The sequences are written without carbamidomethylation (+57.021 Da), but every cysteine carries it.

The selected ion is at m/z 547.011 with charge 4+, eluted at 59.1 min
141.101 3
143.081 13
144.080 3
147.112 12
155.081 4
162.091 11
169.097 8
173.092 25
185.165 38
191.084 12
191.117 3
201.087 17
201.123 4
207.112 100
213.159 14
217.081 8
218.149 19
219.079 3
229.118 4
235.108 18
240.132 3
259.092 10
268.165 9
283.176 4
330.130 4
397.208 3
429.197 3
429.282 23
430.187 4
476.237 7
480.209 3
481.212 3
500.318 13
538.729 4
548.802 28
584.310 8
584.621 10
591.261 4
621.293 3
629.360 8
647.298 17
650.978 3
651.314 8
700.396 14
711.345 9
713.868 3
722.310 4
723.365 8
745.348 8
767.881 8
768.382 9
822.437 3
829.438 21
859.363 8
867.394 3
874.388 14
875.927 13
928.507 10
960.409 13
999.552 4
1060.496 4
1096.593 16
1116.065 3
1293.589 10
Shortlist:
- SFAESEIKPHVTHMDEEAK	99%
Modifications: none
Chemical formula: C94H145N25O33S
Calculated monoisotopic mass: 2184.0157 Da
Bonds covered: 12 of 18
Organism: Bdellovibrio bacteriovorus
Peak assignments:
* 147.11 = y1
* 218.15 = y2
* 476.24 = y4
* 591.26 = y5
* 722.31 = y6
* 859.36 = y7
* 430.19 = y7++
* 960.41 = y8
* 1293.59 = y11
* 647.30 = y11++
* 711.35 = y12++
* 767.88 = y13++
* 875.93 = y15++
* 650.98 = y17+++
* 235.11 = b2
* 201.12 = y2-NH3
* 723.37 = b13-H2O++
* 207.11 = a2
* 330.13 = EEA internal
* 768.38 = y13++ iso1

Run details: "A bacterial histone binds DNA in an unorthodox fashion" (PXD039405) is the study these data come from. Experimental condition: organism: Bdellovibrio bacteriovorus; material: cells; extract: whole cell extract; method: Q Exactive, HCD, 120 min gradient. Protein cleavage by trypsin. Precursors were fragmented using HCD.